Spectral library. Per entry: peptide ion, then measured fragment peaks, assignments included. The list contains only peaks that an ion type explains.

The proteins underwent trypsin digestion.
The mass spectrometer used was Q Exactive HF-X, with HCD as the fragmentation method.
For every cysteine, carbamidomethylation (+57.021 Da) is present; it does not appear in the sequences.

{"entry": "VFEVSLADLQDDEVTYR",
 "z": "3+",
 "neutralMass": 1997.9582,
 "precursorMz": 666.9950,
 "ions": {"173.13": [19.2, "internal SL-CO"], "175.12": [30.0, "y1"], "201.12": [47.7, "internal SL"], "219.15": [53.1, "a2"], "242.15": [14.3, "internal LQ"], "247.14": [57.1, "b2"], "277.12": [25.0, "internal FE"], "300.15": [20.2, "internal LAD"], "376.19": [36.9, "b3"], "439.23": [48.5, "y3"], "457.24": [13.1, "b4-H2O"], "475.26": [15.7, "b4"], "538.30": [40.3, "y4"], "649.34": [13.8, "y5-H2O"], "897.39": [100.0, "y7"], "1008.42": [33.3, "y8-NH3"], "1025.44": [57.2, "y8"], "1253.55": [21.5, "y10"]}}
Estimated confidence: 99%

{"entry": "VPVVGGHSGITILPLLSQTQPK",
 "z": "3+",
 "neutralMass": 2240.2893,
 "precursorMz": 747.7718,
 "ions": {"169.13": [9.9, "a2"], "183.15": [16.2, "internal LP-CO"], "197.13": [15.1, "b2"], "201.12": [3.1, "internal LS"], "211.14": [16.5, "internal LP"], "215.14": [2.6, "internal IT"], "216.10": [4.5, "internal SQ"], "226.12": [2.5, "internal QP"], "226.16": [3.2, "y2-H2O"], "244.17": [15.6, "y2"], "296.20": [6.8, "b3"], "324.23": [6.9, "internal ILP"], "353.22": [2.3, "internal PVVG"], "355.20": [4.5, "y3-NH3"], "367.27": [2.1, "a4"], "395.26": [3.5, "b4"], "395.71": [2.6, "b9++"], "396.21": [2.6, "b9++ isotope"], "452.25": [5.4, "b10++"], "473.27": [6.2, "y4"], "493.77": [44.7, "b11-H2O++"], "497.79": [2.4, "y9-NH3++"], "502.78": [26.3, "b11++"], "506.30": [22.3, "y9++"], "539.32": [2.3, "internal PLLSQ"], "550.32": [10.2, "b12-H2O++"], "559.32": [5.5, "b12++"], "562.84": [2.1, "y10++"], "601.33": [2.7, "y5"], "640.37": [2.7, "internal PLLSQT"], "646.36": [2.6, "b7"], "688.36": [23.9, "y6"], "733.39": [3.7, "b8"], "790.42": [6.9, "b9"], "801.44": [20.6, "y7"], "903.51": [11.3, "b10"], "914.53": [10.4, "y8"], "935.53": [3.4, "b19++"], "986.54": [22.4, "b11-H2O"], "993.57": [4.1, "y9-H2O"], "1004.55": [17.5, "b11"], "1011.58": [100.0, "y9"], "1099.63": [11.3, "b12-H2O"], "1117.64": [19.5, "b12"], "1124.67": [8.6, "y10"], "1230.73": [18.0, "b13"], "1237.75": [3.1, "y11"]}}
Estimated confidence: 99%

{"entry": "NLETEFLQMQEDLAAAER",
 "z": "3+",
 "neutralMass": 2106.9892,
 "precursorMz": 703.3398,
 "ions": {"157.13": [13.5, "internal LA-CO"], "158.09": [11.0, "y1-NH3"], "175.12": [41.1, "y1"], "185.13": [17.8, "internal LA"], "200.14": [79.1, "a2"], "211.11": [10.0, "b2-NH3"], "213.09": [11.1, "internal ET-H2O"], "228.13": [42.0, "b2"], "231.10": [17.5, "internal ET"], "233.16": [22.1, "internal FL-CO"], "242.15": [16.7, "internal LQ"], "260.11": [19.8, "internal QM"], "261.16": [21.7, "internal FL"], "357.18": [24.8, "b3"], "375.20": [32.9, "y3"], "378.17": [13.3, "internal TEF"], "446.24": [46.6, "y4"], "517.27": [100.0, "y5"], "569.26": [11.9, "b5-H2O"], "630.36": [56.5, "y6"], "716.33": [16.2, "b6-H2O"], "717.30": [19.0, "b6-NH3"], "734.33": [26.8, "b6"], "745.38": [66.2, "y7"], "829.40": [14.2, "b7-H2O"], "830.39": [11.7, "b7-NH3"], "847.41": [13.3, "b7"], "874.42": [85.5, "y8"], "957.48": [11.2, "b8-H2O"], "985.46": [30.2, "y9-NH3"], "1002.47": [54.6, "y9"], "1133.52": [55.7, "y10"], "1244.55": [11.7, "y11-NH3"], "1261.59": [16.1, "y11"]}}
Estimated confidence: 99%

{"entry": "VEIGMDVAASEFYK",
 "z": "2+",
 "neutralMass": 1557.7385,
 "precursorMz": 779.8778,
 "ions": {"120.08": [31.6, "F immonium"], "129.10": [33.3, "y1-H2O"], "130.09": [12.1, "y1-NH3"], "136.08": [34.7, "Y immonium"], "147.11": [22.7, "y1"], "201.12": [60.4, "a2"], "229.12": [100.0, "b2"], "304.10": [8.7, "internal GMD"], "310.18": [9.9, "y2"], "417.18": [16.1, "internal IGMD"], "457.25": [11.0, "y3"], "673.31": [20.8, "y5"], "744.35": [25.3, "b7"], "815.39": [50.5, "b8"], "914.45": [13.5, "y8"], "1029.49": [28.7, "y9"], "1160.54": [14.5, "y10"], "1217.55": [55.2, "y11"], "1330.63": [18.3, "y12"]}}
Estimated confidence: 99%